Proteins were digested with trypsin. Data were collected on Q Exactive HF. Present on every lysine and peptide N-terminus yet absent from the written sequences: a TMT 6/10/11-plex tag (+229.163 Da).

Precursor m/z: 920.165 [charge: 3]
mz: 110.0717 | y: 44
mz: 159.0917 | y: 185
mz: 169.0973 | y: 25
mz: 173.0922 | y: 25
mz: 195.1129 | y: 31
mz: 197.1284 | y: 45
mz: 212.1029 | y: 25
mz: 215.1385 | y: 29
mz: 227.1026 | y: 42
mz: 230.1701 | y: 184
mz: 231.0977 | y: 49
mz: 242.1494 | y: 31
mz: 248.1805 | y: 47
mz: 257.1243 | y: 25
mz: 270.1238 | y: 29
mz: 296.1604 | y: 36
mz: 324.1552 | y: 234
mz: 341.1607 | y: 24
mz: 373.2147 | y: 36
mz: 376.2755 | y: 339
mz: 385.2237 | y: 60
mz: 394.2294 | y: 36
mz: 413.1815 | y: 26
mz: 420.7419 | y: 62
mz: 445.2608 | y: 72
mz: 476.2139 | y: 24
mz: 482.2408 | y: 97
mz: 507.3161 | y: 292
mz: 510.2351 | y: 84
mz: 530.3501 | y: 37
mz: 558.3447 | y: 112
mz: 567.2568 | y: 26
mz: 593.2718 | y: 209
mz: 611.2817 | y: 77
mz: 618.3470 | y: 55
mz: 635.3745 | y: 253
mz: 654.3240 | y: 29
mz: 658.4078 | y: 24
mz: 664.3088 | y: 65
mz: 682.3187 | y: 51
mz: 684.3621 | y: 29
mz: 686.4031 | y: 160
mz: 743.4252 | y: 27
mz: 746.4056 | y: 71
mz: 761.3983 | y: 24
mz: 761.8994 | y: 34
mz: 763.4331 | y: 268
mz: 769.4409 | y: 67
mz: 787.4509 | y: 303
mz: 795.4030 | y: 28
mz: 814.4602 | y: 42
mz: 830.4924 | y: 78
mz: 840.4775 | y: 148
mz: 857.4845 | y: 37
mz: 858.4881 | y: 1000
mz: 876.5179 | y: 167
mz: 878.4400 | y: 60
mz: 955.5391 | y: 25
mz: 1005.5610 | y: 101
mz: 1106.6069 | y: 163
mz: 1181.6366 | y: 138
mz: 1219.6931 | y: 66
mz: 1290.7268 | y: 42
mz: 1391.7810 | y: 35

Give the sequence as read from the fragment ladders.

The precursor's neutral mass is 2757.473 Da, given m/z 920.165 and charge 3+.

y-ion ladder, read starting at the C-terminus, from H2O plus a proton (19.018):
y1 376.2755: +357.2577 = K(+229.16)
y2 507.3161: +131.0406 = M
y3 635.3745: +128.0584 = Q
y4 763.4331: +128.0586 = Q
y5 876.5179: +113.0848 = L/I
y6 1005.5610: +129.0431 = E
y7 1106.6069: +101.0459 = T
y8 1219.6931: +113.0862 = L/I
y9 1290.7268: +71.0337 = A
y10 1391.7810: +101.0542 = T
MH+ minus the last y ion: 1366.70 = a stretch that the mass alone does not identify

From the N-terminus, the b series, with one proton (1.007) as its origin:
b2 445.2608: +444.2535 = tentatively N + T, or Q + S, after taking off the terminal +229.16, order unknown
b3 558.3447: +113.0839 = L/I
b4 686.4031: +128.0584 = Q
b5 787.4509: +101.0478 = T
b6 858.4881: +71.0372 = A
b7 955.5391: +97.0510 = P
b9 1181.6366: +226.0975 = tentatively E + P, order unknown

From b 1181.6366, y 1391.7810 and the neutral mass: 186.07 = W

Partial sequence: [gap 444.2535]LQTAP[gap 226.0975]WTALTELQQMK. L stands for leucine or isoleucine, which have the same mass.

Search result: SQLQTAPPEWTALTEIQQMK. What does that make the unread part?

444.2535: [+229.1629]-SQ, 444.254 by calculation
226.0975: PE, 226.095 by calculation
Whole peptide: calculated 2757.478 Da, measured 2757.473.

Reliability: 99%
Ions assigned:
immonium W	159.0917
int AP	169.0973
int TA	173.0922
int PP	195.1129
int LT-H2O	197.1284
int LT	215.1385
int PE	227.1026
intact tag	230.1701
int TE	231.0977
int QL	242.1494
int QQ	257.1243
int PPE	324.1552
y1	376.2755
int PEW	413.1815
b2	445.2608
y2	507.3161
int PPEW	510.2351
a3	530.3501
b3	558.3447
int PPEWT	611.2817
y3-NH3	618.3470
y3	635.3745
a4	658.4078
int PPEWTA	682.3187
b4	686.4031
y4-NH3	746.4056
y4	763.4331
b5-H2O	769.4409
b5	787.4509
a6	830.4924
b6-H2O	840.4775
b6	858.4881
y5	876.5179
b7	955.5391
y6	1005.5610
y7	1106.6069
b9	1181.6366
y8	1219.6931
y9	1290.7268
y10	1391.7810